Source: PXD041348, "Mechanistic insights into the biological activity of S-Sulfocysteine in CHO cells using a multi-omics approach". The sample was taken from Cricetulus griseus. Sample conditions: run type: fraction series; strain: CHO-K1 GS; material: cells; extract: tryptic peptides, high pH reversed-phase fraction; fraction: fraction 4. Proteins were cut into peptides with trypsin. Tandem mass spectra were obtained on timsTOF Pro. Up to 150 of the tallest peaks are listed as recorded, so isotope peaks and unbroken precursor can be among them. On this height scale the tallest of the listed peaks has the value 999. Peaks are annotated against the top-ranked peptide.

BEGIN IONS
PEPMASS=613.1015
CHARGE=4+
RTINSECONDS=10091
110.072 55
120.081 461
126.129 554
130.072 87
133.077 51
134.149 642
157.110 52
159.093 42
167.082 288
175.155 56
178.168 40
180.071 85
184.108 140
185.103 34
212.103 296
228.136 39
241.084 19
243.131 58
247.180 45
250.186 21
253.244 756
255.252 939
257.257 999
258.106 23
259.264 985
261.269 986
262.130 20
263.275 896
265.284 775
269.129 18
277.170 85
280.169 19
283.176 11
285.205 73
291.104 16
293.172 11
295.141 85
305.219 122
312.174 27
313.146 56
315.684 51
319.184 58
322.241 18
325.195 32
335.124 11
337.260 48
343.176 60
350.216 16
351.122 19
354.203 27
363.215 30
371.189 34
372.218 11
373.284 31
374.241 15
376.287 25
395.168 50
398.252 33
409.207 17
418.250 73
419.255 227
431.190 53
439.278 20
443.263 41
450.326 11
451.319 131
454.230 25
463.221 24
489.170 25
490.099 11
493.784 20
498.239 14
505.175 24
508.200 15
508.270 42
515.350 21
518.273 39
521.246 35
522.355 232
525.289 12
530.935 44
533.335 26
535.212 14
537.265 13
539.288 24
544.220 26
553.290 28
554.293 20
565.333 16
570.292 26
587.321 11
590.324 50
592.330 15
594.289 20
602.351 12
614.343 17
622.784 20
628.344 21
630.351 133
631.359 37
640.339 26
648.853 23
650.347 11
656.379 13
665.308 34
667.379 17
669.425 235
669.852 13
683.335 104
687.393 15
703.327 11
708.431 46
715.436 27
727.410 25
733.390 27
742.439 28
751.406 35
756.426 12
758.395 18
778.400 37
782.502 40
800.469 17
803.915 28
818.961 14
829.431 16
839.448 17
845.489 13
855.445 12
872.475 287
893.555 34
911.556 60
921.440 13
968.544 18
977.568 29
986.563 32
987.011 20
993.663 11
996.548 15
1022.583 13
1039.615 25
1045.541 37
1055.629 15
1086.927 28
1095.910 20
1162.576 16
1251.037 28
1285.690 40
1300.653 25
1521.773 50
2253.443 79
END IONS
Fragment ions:
y1	451.319
y2	522.355
y3	669.425
y4	782.502
y5	911.556
y6	1039.615
b1	419.255
b3	630.351
b5	872.475
y6-NH3	1022.583
b5-NH3	855.445
b6-NH3	968.544
a3	602.351
immonium F	120.081
reporter ion	126.129
reporter ion	134.149
b3 M+1	631.359
Candidate: (tmtpro)-NPNLEIPNTLQELFAK(tmtpro)
How sure: very high
Could also be: none found
Modifications: a TMTpro tag on the N-terminus and a TMTpro tag on K16 | Mass error: -4.3 ppm | Share of listed intensity explained: 22% | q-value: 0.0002 | Observed mass: 2448.377 Da | Residues the ladder does not order: P2-N3, L4-E5, I6-L10